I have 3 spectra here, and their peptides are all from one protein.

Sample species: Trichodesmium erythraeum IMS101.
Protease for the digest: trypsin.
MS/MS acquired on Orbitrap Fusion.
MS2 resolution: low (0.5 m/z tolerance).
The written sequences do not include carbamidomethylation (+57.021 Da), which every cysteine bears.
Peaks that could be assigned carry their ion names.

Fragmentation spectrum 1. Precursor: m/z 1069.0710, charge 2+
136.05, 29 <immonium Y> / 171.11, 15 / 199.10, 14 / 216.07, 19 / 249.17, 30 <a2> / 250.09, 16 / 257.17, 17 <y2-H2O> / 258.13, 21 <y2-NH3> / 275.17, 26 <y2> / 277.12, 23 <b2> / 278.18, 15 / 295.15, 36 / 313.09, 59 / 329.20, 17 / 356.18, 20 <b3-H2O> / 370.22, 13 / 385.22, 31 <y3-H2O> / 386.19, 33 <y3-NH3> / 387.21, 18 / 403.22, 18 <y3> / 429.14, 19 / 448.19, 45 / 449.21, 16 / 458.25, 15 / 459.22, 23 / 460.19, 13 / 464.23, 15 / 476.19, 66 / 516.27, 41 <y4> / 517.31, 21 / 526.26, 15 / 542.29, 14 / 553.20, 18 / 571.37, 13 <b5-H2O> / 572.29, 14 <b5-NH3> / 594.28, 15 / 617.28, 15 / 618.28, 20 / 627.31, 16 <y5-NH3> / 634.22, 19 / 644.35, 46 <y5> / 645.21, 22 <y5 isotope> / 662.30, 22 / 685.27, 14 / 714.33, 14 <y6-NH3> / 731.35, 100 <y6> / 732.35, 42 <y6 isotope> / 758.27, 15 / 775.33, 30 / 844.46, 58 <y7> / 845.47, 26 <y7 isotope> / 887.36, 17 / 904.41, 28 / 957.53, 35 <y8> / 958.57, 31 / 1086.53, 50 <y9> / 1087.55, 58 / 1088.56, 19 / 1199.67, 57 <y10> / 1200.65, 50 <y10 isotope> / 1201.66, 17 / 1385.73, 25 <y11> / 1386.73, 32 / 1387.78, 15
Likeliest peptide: IYPTNYWLEIISQLQQK
Confidence in the match: 0.99

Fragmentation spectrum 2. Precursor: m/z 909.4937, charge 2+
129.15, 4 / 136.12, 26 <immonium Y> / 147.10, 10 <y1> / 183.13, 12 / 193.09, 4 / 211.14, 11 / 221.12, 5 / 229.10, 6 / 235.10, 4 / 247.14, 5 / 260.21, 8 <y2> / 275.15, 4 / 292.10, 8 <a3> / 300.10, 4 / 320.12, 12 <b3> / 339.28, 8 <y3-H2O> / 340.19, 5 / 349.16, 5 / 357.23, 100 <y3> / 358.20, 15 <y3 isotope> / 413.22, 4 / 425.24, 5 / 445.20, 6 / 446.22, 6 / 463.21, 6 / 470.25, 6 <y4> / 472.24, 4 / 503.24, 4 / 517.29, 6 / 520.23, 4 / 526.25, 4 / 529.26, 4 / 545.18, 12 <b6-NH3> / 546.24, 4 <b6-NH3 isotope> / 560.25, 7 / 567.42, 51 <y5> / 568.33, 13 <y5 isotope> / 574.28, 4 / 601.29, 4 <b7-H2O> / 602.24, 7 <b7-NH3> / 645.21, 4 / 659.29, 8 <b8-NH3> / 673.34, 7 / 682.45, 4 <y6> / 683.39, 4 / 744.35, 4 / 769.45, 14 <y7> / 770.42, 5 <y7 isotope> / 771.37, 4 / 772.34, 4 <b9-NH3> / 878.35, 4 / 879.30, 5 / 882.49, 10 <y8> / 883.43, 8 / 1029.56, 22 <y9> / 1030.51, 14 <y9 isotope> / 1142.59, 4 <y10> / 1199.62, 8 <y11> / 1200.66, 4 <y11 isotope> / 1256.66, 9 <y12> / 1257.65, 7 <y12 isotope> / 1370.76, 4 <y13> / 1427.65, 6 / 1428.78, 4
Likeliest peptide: VGYAGNGGIFLSDPIPLK
Confidence in the match: 0.99

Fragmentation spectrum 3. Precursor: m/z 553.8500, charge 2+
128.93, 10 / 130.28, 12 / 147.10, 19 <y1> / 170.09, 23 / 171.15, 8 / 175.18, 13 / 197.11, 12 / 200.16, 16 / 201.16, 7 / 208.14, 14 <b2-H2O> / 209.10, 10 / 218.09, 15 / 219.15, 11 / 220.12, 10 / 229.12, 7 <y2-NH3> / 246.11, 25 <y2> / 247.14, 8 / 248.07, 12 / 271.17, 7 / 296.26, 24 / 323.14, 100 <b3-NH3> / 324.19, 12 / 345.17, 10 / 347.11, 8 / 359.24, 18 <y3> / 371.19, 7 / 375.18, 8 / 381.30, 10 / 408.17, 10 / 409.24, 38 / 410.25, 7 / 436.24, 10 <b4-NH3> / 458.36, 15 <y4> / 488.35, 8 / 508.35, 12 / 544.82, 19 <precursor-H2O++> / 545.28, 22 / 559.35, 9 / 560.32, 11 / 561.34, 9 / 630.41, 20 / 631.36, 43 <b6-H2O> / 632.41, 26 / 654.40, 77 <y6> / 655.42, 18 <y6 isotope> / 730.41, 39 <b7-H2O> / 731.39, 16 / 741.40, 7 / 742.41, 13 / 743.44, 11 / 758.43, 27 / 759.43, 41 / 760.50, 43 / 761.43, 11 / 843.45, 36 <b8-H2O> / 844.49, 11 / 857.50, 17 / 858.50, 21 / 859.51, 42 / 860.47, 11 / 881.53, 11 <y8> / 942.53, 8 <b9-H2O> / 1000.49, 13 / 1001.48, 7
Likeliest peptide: QPNLPVVLVK
Confidence in the match: 0.99

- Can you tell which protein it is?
  Glycosyl transferase, family 9 (Tery_0610, Q118M0).

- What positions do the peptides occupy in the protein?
  VGYAGNGGIFLSDPIPLK (105-122), IYPTNYWLEIISQLQQK (192-208), QPNLPVVLVK (209-218).

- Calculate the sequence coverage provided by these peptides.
  Sequence coverage: 45/321 residues, 14%.